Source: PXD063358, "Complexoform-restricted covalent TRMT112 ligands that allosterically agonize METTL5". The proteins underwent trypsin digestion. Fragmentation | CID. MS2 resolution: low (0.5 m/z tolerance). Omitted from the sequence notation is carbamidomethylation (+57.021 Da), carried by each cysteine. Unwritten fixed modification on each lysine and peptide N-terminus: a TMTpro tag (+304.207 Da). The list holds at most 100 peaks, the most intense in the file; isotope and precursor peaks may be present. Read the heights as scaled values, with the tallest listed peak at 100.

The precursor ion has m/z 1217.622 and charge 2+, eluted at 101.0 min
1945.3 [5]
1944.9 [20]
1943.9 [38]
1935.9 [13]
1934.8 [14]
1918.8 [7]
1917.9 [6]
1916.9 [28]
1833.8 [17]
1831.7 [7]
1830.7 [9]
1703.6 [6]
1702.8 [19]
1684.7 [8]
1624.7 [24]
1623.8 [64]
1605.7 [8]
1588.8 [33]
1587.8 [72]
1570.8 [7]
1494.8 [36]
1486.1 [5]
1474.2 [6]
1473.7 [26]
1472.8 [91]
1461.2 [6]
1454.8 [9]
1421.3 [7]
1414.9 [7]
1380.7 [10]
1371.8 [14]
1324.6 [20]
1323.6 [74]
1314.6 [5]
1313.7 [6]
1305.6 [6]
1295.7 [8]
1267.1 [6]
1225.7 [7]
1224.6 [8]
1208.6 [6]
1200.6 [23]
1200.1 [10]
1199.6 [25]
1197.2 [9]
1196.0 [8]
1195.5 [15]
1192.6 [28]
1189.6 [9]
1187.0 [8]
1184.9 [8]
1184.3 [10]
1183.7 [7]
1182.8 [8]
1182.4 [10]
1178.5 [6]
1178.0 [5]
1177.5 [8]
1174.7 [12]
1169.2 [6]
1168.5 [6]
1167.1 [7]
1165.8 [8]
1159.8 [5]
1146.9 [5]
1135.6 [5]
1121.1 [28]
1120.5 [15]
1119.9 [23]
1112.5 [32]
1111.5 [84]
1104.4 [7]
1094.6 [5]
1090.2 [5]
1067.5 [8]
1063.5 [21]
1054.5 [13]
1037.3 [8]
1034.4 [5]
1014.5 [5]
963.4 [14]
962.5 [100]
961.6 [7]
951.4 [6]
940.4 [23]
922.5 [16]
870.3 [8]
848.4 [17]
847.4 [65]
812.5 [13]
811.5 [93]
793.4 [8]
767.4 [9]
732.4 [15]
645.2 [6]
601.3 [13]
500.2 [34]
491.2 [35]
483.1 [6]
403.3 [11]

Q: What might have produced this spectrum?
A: ADLQDDTFIGNEPLTPEVR - very high

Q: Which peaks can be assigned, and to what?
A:
| m/z | ion |
|---|---|
| 403.3 | y3 |
| 491.2 | b2 |
| 500.2 | y4 |
| 601.3 | y5 |
| 732.4 | b4 |
| 793.4 | y7-H2O |
| 811.5 | y7 |
| 812.5 | y7 iso1 |
| 847.4 | b5 |
| 848.4 | b5 iso1 |
| 922.5 | y8-H2O |
| 940.4 | y8 |
| 962.5 | b6 |
| 963.4 | b6 iso1 |
| 1054.5 | y9 |
| 1063.5 | b7 |
| 1094.6 | y10-NH3 |
| 1111.5 | y10 |
| 1112.5 | y10 iso1 |
| 1192.6 | b8-H2O |
| 1208.6 | precursor-H2O^2 |
| 1224.6 | y11 |
| 1225.7 | y11 iso1 |
| 1295.7 | a9 |
| 1305.6 | b9-H2O |
| 1323.6 | b9 |
| 1324.6 | b9 iso1 |
| 1371.8 | y12 |
| 1380.7 | b10 |
| 1454.8 | y13-H2O |
| 1472.8 | y13 |
| 1473.7 | y13 iso1 |
| 1494.8 | b11 |
| 1570.8 | y14-NH3 |
| 1587.8 | y14 |
| 1588.8 | y14 iso1 |
| 1605.7 | b12-H2O |
| 1623.8 | b12 |
| 1624.7 | b12 iso1 |
| 1684.7 | y15-H2O |
| 1702.8 | y15 |
| 1703.6 | y15 iso1 |
| 1830.7 | y16 |
| 1831.7 | y16 iso1 |
| 1833.8 | b14 |
| 1916.9 | b15-H2O |
| 1934.8 | b15 |
| 1935.9 | b15 iso1 |
| 1943.9 | y17 |
| 1944.9 | y17 iso1 |

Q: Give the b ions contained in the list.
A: b2, b4, b5, b6, b7, b9, b10, b11, b12, b14 and b15.

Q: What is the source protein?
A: Integrin alpha-L (ITGAL, P20701), residues 382 to 400.

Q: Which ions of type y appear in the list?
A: y3, y4, y5, y7, y8, y9, y10, y11, y12, y13, y14, y15, y16 and y17.

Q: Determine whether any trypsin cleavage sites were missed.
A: It has none.